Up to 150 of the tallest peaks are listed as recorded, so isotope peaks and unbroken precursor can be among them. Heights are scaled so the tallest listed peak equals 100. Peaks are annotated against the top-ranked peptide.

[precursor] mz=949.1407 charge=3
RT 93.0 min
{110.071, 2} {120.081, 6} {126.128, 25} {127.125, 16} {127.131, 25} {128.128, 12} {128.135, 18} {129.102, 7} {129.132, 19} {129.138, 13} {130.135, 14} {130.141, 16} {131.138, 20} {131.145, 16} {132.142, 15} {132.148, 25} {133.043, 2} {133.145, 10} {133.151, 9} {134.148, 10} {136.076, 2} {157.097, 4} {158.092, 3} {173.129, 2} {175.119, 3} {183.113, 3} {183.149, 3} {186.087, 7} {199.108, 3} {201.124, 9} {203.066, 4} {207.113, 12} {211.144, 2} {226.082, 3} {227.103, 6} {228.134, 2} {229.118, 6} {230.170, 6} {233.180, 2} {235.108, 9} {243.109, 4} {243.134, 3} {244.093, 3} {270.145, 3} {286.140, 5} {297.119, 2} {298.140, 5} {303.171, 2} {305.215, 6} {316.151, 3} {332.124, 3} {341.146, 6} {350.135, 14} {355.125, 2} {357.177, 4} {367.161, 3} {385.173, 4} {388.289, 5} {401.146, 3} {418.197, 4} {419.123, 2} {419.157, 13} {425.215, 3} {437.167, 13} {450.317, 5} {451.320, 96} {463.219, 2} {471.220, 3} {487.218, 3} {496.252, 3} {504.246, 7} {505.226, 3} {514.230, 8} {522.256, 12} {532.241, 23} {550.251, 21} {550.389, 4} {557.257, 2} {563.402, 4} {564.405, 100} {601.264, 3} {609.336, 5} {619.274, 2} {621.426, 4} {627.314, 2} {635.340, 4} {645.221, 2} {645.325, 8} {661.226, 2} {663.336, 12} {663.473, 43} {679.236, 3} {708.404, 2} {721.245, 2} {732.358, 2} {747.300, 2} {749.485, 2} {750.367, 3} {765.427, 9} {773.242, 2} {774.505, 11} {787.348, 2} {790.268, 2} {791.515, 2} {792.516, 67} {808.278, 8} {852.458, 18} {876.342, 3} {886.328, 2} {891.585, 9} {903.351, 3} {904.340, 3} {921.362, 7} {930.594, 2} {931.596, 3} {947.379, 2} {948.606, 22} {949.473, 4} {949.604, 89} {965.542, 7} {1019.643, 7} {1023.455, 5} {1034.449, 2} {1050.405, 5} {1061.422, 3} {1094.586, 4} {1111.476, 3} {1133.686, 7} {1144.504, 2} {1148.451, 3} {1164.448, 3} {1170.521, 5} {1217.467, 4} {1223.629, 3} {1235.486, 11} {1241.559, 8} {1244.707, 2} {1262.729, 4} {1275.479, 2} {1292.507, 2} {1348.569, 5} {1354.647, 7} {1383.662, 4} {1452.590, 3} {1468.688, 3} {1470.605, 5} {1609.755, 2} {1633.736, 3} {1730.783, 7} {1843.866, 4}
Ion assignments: imm. F 120.081 | tag reporter 126.128 | tag reporter 127.125 | tag reporter 127.131 | tag reporter 128.128 | tag reporter 128.135 | int(GV-CO) 129.102 | tag reporter 129.132 | tag reporter 129.138 | tag reporter 130.135 | tag reporter 130.141 | tag reporter 131.138 | tag reporter 131.145 | tag reporter 132.142 | tag reporter 132.148 | imm. C(cam) 133.043 | tag reporter 133.145 | tag reporter 133.151 | tag reporter 134.148 | int(GV) 157.097 | int(NA-CO) 158.092 | int(SL-CO) 173.129 | int(SL-H2O) 183.113 | int(NA) 186.087 | int(SL) 201.124 | int(DS) 203.066 | a2 207.113 | int(EN-H2O) 226.082 | int(AGV) 228.134 | int(VE) 229.118 | b2 235.108 | int(NAG) 243.109 | int(EL) 243.134 | int(EN) 244.093 | int(GVE) 286.140 | int(DSL-H2O) 298.140 | whole tag 305.215 | int(DSL) 316.151 | b3-H2O 332.124 | b3 350.135 | int(LEN) 357.177 | b4-H2O 419.157 | b4 437.167 | y1 451.320 | int(FDSL) 463.219 | a5 522.256 | b5-H2O 532.241 | b5 550.251 | y2 564.405 | a6 635.340 | b6-H2O 645.325 | b6 663.336 | y3 663.473 | b7-H2O 732.358 | b7 750.367 | y4-H2O 774.505 | y4 792.516 | y5 891.585 | y6-H2O 930.594 | y7 1019.643 | b10 1111.476 | y8 1133.686 | y9-H2O 1244.707 | y9 1262.729 | b13-H2O 1452.590 | b13 1470.605
Proposed peptide: SFDSLISSNC[Carbamidomethyl]TEELENAGVEVLK[TMTpro] (confidence 99%)
Chemical formula: C115[13C]7H198N28[15N]2O45S
Intensity explained: 67%
Bonds covered: 16 of 22
Protein: Glutathione reductase (Gsr, A0A8I6A0A3)
Neutral mass: 2844.400 Da

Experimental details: Material from Rattus norvegicus was analysed. Experimental condition: material: hippocampus; time: young adult (8 weeks old at start); tmt mix: ethanol gavage and water gavage rats; fraction: 13. Digested with trypsin. Acquisition instrument: Q Exactive HF.